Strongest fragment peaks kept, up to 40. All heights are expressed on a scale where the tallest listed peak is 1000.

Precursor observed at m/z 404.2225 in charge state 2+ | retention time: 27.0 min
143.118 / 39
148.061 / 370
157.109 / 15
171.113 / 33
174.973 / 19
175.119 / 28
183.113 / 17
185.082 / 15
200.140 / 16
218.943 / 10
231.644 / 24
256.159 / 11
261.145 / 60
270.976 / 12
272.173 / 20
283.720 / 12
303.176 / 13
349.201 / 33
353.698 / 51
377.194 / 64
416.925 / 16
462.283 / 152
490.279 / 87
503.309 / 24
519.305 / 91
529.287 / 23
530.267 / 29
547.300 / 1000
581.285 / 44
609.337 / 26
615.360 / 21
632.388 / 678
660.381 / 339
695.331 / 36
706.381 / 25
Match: RGYIGLE
Confidence: 0.95
Calculated mass: 806.4287 Da; Matched intensity: 86%; Bond coverage: 4 of 6; Specificity: one end was not made by the enzyme
Explained peaks: [(547.300, "b5"), (632.388, "a6"), (148.061, "y1"), (660.381, "b6"), (462.283, "a4"), (519.305, "a5"), (490.279, "b4"), (377.194, "b3"), (261.145, "y2"), (143.118, "IG-CO internal"), (171.113, "IG internal"), (349.201, "a3"), (529.287, "b5-H2O")]

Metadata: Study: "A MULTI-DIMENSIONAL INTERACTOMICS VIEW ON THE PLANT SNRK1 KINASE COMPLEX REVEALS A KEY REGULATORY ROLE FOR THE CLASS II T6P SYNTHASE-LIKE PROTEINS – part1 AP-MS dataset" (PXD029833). Sample organism: Arabidopsis thaliana. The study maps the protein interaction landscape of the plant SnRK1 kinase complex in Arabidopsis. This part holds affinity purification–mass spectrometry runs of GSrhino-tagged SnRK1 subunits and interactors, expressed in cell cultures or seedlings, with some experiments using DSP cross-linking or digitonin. Digestion of the proteins employed trypsin.